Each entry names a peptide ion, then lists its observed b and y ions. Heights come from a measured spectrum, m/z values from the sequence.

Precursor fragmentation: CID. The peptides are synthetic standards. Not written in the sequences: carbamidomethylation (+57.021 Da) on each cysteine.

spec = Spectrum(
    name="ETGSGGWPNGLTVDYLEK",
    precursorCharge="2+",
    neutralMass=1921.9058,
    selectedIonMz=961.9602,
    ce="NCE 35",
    mz_array=np.array([276.155, 288.119, 375.151, 389.239, 432.173, 489.194, 519.279, 552.303, 576.301, 667.330, 675.273, 717.867, 746.378, 766.398, 772.326, 774.888, 818.404, 846.915, 867.446, 886.369, 897.439, 980.530, 1037.551, 1056.474, 1151.594, 1157.522, 1248.647, 1256.591, 1371.618, 1434.726, 1491.748, 1534.681, 1548.769, 1635.801, 1647.765, 1692.823, 1776.807]),
    intensity_array=np.array([1, 1, 1, 2, 1, 1, 1, 7, 1, 14, 16, 3, 1, 6, 1, 1, 1, 10, 19, 3, 2, 2, 10, 2, 3, 1, 100, 3, 3, 3, 3, 1, 2, 1, 1, 1, 1]),
    ion=["y_2", "b_3", "b_4", "y_3", "b_5", "b_6", "y_9²⁺", "y_4", "y_10²⁺", "y_5", "b_7", "y_12²⁺", "y_13²⁺", "y_6", "b_8", "y_14²⁺", "y_15²⁺", "y_16²⁺", "y_7", "b_9", "y_17²⁺", "y_8", "y_9", "b_11", "y_10", "b_12", "y_11", "b_13", "b_14", "y_12", "y_13", "b_15", "y_14", "y_15", "b_16", "y_16", "b_17"]
)

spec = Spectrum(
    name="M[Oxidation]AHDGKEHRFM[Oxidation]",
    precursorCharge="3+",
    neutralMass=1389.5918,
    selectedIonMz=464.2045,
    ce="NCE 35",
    mz_array=np.array([166.053, 219.080, 235.115, 303.644, 313.122, 328.645, 356.139, 368.166, 393.166, 432.213, 469.223, 471.166, 518.237, 528.187, 539.746, 586.767, 606.282, 613.280, 622.285, 656.282, 735.324, 785.325, 920.441]),
    intensity_array=np.array([18, 6, 2, 23, 9, 2, 9, 6, 14, 30, 10, 17, 37, 13, 7, 54, 18, 100, 34, 13, 12, 3, 1]),
    ion=["y_1", "b_2", "y_3²⁺", "y_4²⁺", "y_2", "b_6²⁺", "b_3", "y_5²⁺", "b_7²⁺", "y_6²⁺", "y_3", "b_4", "y_8²⁺", "b_5", "b_9²⁺", "y_9²⁺", "y_4", "b_10²⁺", "y_10²⁺", "b_6", "y_5", "b_7", "y_7"]
)

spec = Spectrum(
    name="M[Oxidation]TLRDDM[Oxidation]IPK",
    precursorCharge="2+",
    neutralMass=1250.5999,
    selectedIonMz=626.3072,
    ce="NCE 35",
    mz_array=np.array([244.166, 249.090, 310.160, 357.250, 362.174, 374.668, 445.724, 448.186, 502.266, 504.285, 518.276, 552.790, 553.254, 619.312, 633.302, 734.339, 748.329, 890.440, 895.365, 1003.524, 1008.449, 1104.572, 1105.502]),
    intensity_array=np.array([61, 2, 1, 2, 1, 1, 1, 6, 3, 39, 3, 4, 4, 13, 5, 2, 55, 1, 12, 1, 100, 1, 1]),
    ion=["y_2", "b_2", "y_5²⁺", "y_3", "b_3", "b_6²⁺", "y_7²⁺", "b_7²⁺", "y_8²⁺", "y_4", "b_4", "y_9²⁺", "b_9²⁺", "y_5", "b_5", "y_6", "b_6", "y_7", "b_7", "y_8", "b_8", "y_9", "b_9"]
)

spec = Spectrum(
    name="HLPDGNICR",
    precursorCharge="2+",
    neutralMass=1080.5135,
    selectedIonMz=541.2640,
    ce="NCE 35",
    mz_array=np.array([175.119, 232.119, 251.150, 260.629, 310.153, 335.150, 348.203, 367.666, 374.193, 416.193, 448.234, 454.208, 463.230, 472.735, 520.251, 562.277, 619.298, 634.294, 734.325, 747.378, 831.378, 907.409, 944.462]),
    intensity_array=np.array([1, 1, 41, 1, 1, 1, 1, 2, 1, 2, 1, 1, 5, 14, 1, 1, 6, 1, 2, 1, 100, 1, 5]),
    ion=["y_1", "b_4²⁺", "b_2", "b_5²⁺", "y_5²⁺", "y_2", "b_3", "y_6²⁺", "b_7²⁺", "y_7²⁺", "y_3", "b_8²⁺", "b_4", "y_8²⁺", "b_5", "y_4", "y_5", "b_6", "y_6", "b_7", "y_7", "b_8", "y_8"]
)

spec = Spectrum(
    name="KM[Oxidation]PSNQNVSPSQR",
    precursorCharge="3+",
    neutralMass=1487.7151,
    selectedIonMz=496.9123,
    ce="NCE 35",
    mz_array=np.array([152.092, 175.119, 187.099, 195.608, 244.135, 276.138, 287.636, 287.651, 303.178, 337.185, 351.666, 373.190, 390.210, 394.206, 408.687, 458.221, 458.236, 460.222, 487.262, 515.257, 550.264, 574.265, 574.294, 593.780, 607.300, 657.809, 673.363, 680.817, 702.324, 787.406, 816.367, 915.435, 915.464, 1002.467, 1116.539]),
    intensity_array=np.array([1, 3, 1, 1, 12, 7, 14, 14, 1, 3, 6, 1, 4, 5, 14, 75, 75, 3, 53, 1, 1, 100, 100, 1, 18, 6, 11, 1, 3, 5, 3, 4, 4, 3, 1]),
    ion=["y_2²⁺", "y_1", "b_3²⁺", "y_3²⁺", "y_4²⁺", "b_2", "b_5²⁺", "y_5²⁺", "y_2", "y_6²⁺", "b_6²⁺", "b_3", "y_3", "y_7²⁺", "b_7²⁺", "b_8²⁺", "y_8²⁺", "b_4", "y_4", "y_9²⁺", "b_10²⁺", "b_5", "y_5", "b_11²⁺", "y_11²⁺", "b_12²⁺", "y_6", "y_12²⁺", "b_6", "y_7", "b_7", "b_8", "y_8", "b_9", "y_10"]
)

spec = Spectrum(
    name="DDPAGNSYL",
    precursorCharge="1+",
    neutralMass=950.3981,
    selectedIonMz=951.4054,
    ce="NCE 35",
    mz_array=np.array([295.165, 328.114, 382.197, 399.151, 456.173, 496.240, 553.262, 570.215, 624.299, 657.247, 721.352, 820.311, 836.378]),
    intensity_array=np.array([1, 1, 1, 1, 2, 1, 10, 20, 2, 32, 100, 95, 3]),
    ion=["y_2", "b_3", "y_3", "b_4", "b_5", "y_4", "y_5", "b_6", "y_6", "b_7", "y_7", "b_8", "y_8"]
)

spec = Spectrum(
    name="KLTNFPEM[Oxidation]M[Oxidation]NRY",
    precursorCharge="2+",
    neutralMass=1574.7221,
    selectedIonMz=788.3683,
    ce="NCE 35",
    mz_array=np.array([242.186, 338.182, 343.234, 351.203, 438.173, 452.225, 457.277, 486.699, 489.242, 560.234, 599.261, 604.345, 617.255, 667.779, 697.831, 701.398, 724.321, 746.296]),
    intensity_array=np.array([3, 3, 5, 1, 2, 4, 5, 4, 2, 9, 5, 19, 4, 12, 73, 7, 100, 13]),
    ion=["b_2", "y_2", "b_3", "b_6²⁺", "y_6²⁺", "y_3", "b_4", "y_7²⁺", "b_8²⁺", "y_8²⁺", "y_4", "b_5", "y_9²⁺", "y_10²⁺", "b_11²⁺", "b_6", "y_11²⁺", "y_5"]
)

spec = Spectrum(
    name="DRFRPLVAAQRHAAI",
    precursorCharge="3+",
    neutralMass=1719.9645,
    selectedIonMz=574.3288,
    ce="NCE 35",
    mz_array=np.array([203.139, 206.121, 210.106, 272.135, 274.176, 284.172, 288.156, 336.682, 348.201, 383.720, 393.224, 411.235, 419.204, 419.238, 468.772, 478.277, 513.796, 525.314, 567.336, 577.825, 651.891, 655.876, 672.358, 695.395, 724.405, 725.425, 766.432, 785.442, 795.442, 803.476, 837.469, 884.510, 936.537, 1026.584, 1049.621, 1146.674, 1154.643]),
    intensity_array=np.array([3, 1, 2, 7, 4, 2, 16, 4, 2, 2, 10, 15, 7, 7, 89, 100, 12, 87, 10, 7, 4, 25, 1, 11, 3, 48, 19, 1, 12, 1, 26, 1, 8, 1, 1, 8, 1]),
    ion=["y_2", "y_4²⁺", "b_3²⁺", "b_2", "y_3", "y_5²⁺", "b_4²⁺", "b_5²⁺", "y_6²⁺", "y_7²⁺", "b_6²⁺", "y_4", "b_3", "y_8²⁺", "y_9²⁺", "b_8²⁺", "b_9²⁺", "y_10²⁺", "y_5", "b_10²⁺", "y_12²⁺", "b_11²⁺", "b_5", "y_6", "b_12²⁺", "y_13²⁺", "y_7", "b_6", "b_14²⁺", "y_14²⁺", "y_8", "b_7", "y_9", "b_9", "y_10", "y_11", "b_10"]
)

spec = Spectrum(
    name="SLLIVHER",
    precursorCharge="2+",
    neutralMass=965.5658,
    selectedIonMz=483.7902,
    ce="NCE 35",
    mz_array=np.array([175.119, 201.123, 270.648, 304.162, 314.207, 327.190, 383.732, 427.292, 440.274, 441.220, 526.360, 540.289, 653.373, 663.419, 766.457, 792.461]),
    intensity_array=np.array([4, 31, 4, 12, 50, 9, 100, 20, 4, 44, 7, 92, 69, 8, 42, 6]),
    ion=["y_1", "b_2", "y_4²⁺", "y_2", "b_3", "y_5²⁺", "y_6²⁺", "b_4", "y_7²⁺", "y_3", "b_5", "y_4", "y_5", "b_6", "y_6", "b_7"]
)

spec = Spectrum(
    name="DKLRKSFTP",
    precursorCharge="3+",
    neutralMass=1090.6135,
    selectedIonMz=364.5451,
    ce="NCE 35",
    mz_array=np.array([116.071, 179.110, 217.118, 244.129, 257.161, 290.160, 357.213, 364.724, 368.211, 424.753, 438.259, 451.219, 488.782, 488.801, 513.314, 579.314, 641.409, 728.441, 735.415, 848.499, 875.510]),
    intensity_array=np.array([9, 1, 1, 1, 1, 1, 1, 1, 1, 1, 1, 1, 100, 100, 1, 1, 1, 1, 1, 1, 1]),
    ion=["y_1", "b_3²⁺", "y_2", "b_2", "b_4²⁺", "y_5²⁺", "b_3", "b_6²⁺", "y_6²⁺", "y_7²⁺", "b_7²⁺", "y_4", "b_8²⁺", "y_8²⁺", "b_4", "y_5", "b_5", "b_6", "y_6", "y_7", "b_7"]
)

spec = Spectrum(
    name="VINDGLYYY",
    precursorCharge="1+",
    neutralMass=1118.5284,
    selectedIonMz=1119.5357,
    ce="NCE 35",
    mz_array=np.array([327.203, 345.145, 442.230, 499.251, 508.208, 612.335, 621.292, 678.313, 775.398, 793.340, 907.383, 938.462, 1020.467]),
    intensity_array=np.array([1, 1, 5, 8, 3, 28, 1, 3, 58, 5, 19, 100, 1]),
    ion=["b_3", "y_2", "b_4", "b_5", "y_3", "b_6", "y_4", "y_5", "b_7", "y_6", "y_7", "b_8", "y_8"]
)